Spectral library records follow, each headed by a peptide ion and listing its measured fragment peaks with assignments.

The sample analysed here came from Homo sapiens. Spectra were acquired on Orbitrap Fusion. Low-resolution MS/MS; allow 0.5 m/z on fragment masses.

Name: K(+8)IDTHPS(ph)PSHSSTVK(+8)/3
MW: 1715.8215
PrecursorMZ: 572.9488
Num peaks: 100
147.05 400
155.14 893 y(1)
167.15 369
174.98 284
185.06 493
204.15 402
239.01 332
240.09 401
252.15 322
254.12 337 y(2)
274.30 317
310.08 281
330.34 280
354.17 320
355.10 283
365.06 425 b(3)
376.35 317
385.43 460
425.85 678
438.18 999
439.27 332
440.34 486
460.14 295 y(9)-98^2
465.24 396
468.11 291
474.32 895
478.27 360
482.83 334 b(8)^2
496.38 327
505.67 329
508.57 374
509.35 515 y(9)^2
517.54 319
518.83 778
528.19 345
529.18 602 y(5)
532.88 370
534.60 913
536.74 356
537.71 374
540.42 557 precursor-98^3
541.43 724
546.52 556
549.33 569
556.11 488
557.21 624
558.23 442
559.78 375
562.08 400
563.11 383
564.14 463
565.13 274
566.29 508
567.28 515
568.07 288
575.29 338
577.13 278 y(11)-98^2
583.57 286
585.21 336
591.34 377
592.29 464
603.23 790 b(5)
604.37 410 b(5) 13C
605.64 326
616.36 365
627.86 453
629.35 374
632.48 331
655.45 398
662.23 375
664.52 514
666.40 637 y(6)
667.47 362 y(6) 13C
670.42 294
674.48 508
677.07 396 y(12)^2
685.57 528
700.60 477
701.77 324
706.46 315
709.45 469
710.29 403
715.37 388
720.89 333
734.44 339 y(13)^2
741.78 484
754.52 288
759.37 486
770.31 284
800.48 475
801.48 278
850.46 477 y(8)
851.42 395
852.43 382
929.38 312
947.42 761
948.38 533
956.49 361
1016.42 623
1017.36 455
Conf.: highly likely, 95%

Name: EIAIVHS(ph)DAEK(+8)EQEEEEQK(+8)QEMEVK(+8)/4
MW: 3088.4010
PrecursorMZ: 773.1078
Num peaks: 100
157.05 166
185.08 230
197.14 214
201.07 145
215.14 999 a(2)
216.15 173
229.04 99
237.08 176
240.05 106
241.04 99
243.09 325 b(2)
248.10 171
254.16 436 y(2)
296.06 111
314.18 214 b(3)
326.15 100
342.10 146
365.19 135 y(3)-18
381.16 120
383.27 99 y(3)
409.18 110 b(4)-18
514.32 178 y(4)
575.50 244
588.37 98
638.24 101
642.10 94
643.26 191 y(5)
645.29 112 b(6)-18
647.46 176
650.02 111
651.40 99
703.23 99
711.55 93
712.66 137
715.90 211
716.93 164
723.61 114
740.58 119
744.23 280
754.37 164
755.42 267
756.36 171
757.30 149
758.46 101
763.59 146
764.61 290
765.46 204
769.32 142
775.24 102
776.44 137 y(12)^2
777.35 161
816.75 223
817.77 130
822.71 679 y(20)-98^3
823.42 602
827.49 93
832.03 142
840.43 193 y(13)^2
849.82 165
855.66 501 y(20)^3
856.44 310
857.62 142
888.51 133
889.66 116
896.05 102
904.64 133
905.62 163
906.40 144
907.37 221 y(7)
908.47 132 y(7) 13C
911.50 153
916.77 191
917.63 444
944.32 93
950.15 229
955.25 101
962.39 115
973.06 120 y(15)^2
1003.38 143
1004.34 121
1018.68 92
1020.38 94
1029.56 119
1030.52 92
1034.44 112
1035.43 122 y(8)
1042.71 105
1082.47 107
1088.34 132
1106.62 100
1130.56 123 y(18)^2
1156.27 193
1157.19 219
1157.99 94
1164.60 173 y(9)
1165.57 223
1166.46 104
1174.50 138
1233.46 127
1234.66 128
Conf.: almost certain, 99%

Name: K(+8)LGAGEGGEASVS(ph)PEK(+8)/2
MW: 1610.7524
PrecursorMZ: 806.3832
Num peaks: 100
136.19 67
137.03 602 y(1)-18
147.10 52
155.00 158 y(1)
157.07 481
158.02 71
171.04 61
175.13 56
185.13 229
199.02 84
204.18 62
217.05 59
227.09 58
232.15 81 b(2)-18
241.02 56
244.14 67
248.10 63
249.15 64
250.17 59
266.16 95 y(2)-18
277.16 62
284.15 108 y(2)
286.06 50
300.11 125
381.18 248 y(3)
420.21 68
450.16 121 y(4)-98
536.31 51 a(6)
548.20 69 y(4)
549.22 131 y(5)-98
562.22 62
564.30 106 b(6)
601.45 78
602.26 53
606.07 102
607.09 62
633.04 55
636.39 71 y(6)-98
649.55 52
656.50 116
659.40 54
677.37 70
680.39 53 b(15)-98^2
689.84 59
695.11 66
704.50 52
707.34 112 y(7)-98
713.99 111
724.42 75
735.59 59
739.44 80
748.48 290
757.26 999 precursor-98^2
757.88 939
766.23 54
773.60 103
774.55 55
788.30 67 y(7)-17
789.24 68
797.34 97 precursor-18^2
797.98 97
878.36 66 b(10)
879.38 61
893.34 51 y(9)-98
935.39 131
936.38 71
947.36 52 b(11)-18
950.36 260 y(10)-98
951.40 107 y(10)-98 13C
965.36 57 b(11)
970.38 50
987.45 76
1064.47 52 b(12)
1066.43 88
1067.39 49
1078.40 57
1079.41 63 y(11)-98
1123.45 214
1124.45 126
1133.50 127 b(13)-98
1134.58 64 b(13)-98 13C
1136.47 147 y(12)-98
1137.41 99 y(12)-98 13C
1207.48 77 y(13)-98
1210.48 199
1211.51 116
1212.47 79
1264.51 266 y(14)-98
1265.47 244 y(14)-98 13C
1311.53 117 b(14)-17
1312.55 66 b(14)-17 13C
1359.55 60 b(15)-98
1360.53 68
1362.42 60 y(14)
1377.60 100 y(15)-98
1378.57 79 y(15)-98 13C
1409.52 61
1426.57 154
1427.55 138
1428.52 95
Conf.: almost certain, 99%

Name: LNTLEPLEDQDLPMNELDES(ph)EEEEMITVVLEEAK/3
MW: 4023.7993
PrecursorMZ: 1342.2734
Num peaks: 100
201.08 133 y(2)-17
211.11 166
215.16 131
218.15 204 y(2)
228.09 159 b(2)
243.10 188
244.07 164
311.16 282 b(3)-18
312.13 181
329.18 539 b(3)
330.13 145
340.17 266
343.15 173
344.23 150
347.14 221 y(3)
357.17 133
424.21 129 b(4)-18
439.21 130
440.17 178
441.23 137
442.21 148 b(4)
443.20 135
455.15 300
458.20 328 y(4)-18
472.15 416
473.24 140
476.21 384 y(4)
477.19 139 y(4) 13C
499.30 300
553.34 178
554.27 153
555.25 129
568.19 128
571.30 257 b(5)
572.20 133
583.32 201
585.18 219
586.20 158
589.30 745 y(5)
590.28 235 y(5) 13C
680.33 154
683.28 127
688.34 999 y(6)
689.37 389 y(6) 13C
698.27 581
699.25 270
700.22 327
701.30 166
715.35 141
781.39 127 b(7)
782.36 148
783.34 163
784.27 131
787.47 280 y(7)
788.41 184 y(7) 13C
793.34 126
811.36 412
812.37 197
813.35 140
829.28 158
830.32 154
888.45 779 y(8)
889.45 445 y(8) 13C
890.51 162
910.41 134 b(8)
926.45 129
1001.51 364 y(9)
1002.58 282 y(9) 13C
1003.52 125
1008.52 127
1057.50 155
1132.54 301 y(10)
1133.57 215 y(10) 13C
1134.56 145
1154.47 146
1156.43 217
1157.43 154
1251.45 132
1261.59 323 y(11)
1262.58 175 y(11) 13C
1263.66 127
1265.00 247
1266.50 126
1268.49 171 b(11)
1270.35 126
1273.85 402 y(21)^2
1274.65 347
1322.78 133 y(22)^2
1363.64 141 b(12)-18
1364.61 215 b(12)-17
1365.57 151 b(12)-17 13C
1381.60 265 b(12)
1382.57 220
1383.52 135
1384.61 168
1386.53 132
1390.58 201 y(12)
1391.67 216 y(12) 13C
1519.59 161
1520.62 136
Conf.: almost certain, 99%